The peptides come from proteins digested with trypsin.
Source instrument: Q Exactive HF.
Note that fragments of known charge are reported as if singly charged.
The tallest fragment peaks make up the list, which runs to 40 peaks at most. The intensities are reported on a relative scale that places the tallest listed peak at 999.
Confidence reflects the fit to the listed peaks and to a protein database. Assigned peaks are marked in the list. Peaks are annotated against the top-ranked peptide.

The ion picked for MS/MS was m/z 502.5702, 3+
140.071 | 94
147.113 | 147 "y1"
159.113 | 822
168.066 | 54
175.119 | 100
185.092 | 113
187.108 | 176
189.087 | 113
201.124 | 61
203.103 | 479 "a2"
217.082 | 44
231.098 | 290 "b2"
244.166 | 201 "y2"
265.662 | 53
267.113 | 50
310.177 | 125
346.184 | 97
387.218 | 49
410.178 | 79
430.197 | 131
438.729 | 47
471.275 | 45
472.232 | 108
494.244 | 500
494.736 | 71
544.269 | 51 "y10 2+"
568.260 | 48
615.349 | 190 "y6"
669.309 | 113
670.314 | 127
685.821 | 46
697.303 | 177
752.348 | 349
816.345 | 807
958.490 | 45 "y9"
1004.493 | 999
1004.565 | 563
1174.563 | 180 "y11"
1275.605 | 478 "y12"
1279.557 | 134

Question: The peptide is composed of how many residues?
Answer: The peptide is 14 residues long.

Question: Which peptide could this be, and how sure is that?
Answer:
1) TETSEDDLGDKAPK (firm, 99%)

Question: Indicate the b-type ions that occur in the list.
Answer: b2.

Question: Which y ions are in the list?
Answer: y1, y2, y6, y9, y10, y11 and y12.

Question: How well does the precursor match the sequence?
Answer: Error in ppm: -0.3 (calculated m/z 502.5704).

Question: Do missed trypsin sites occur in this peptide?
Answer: missed=1; after K11.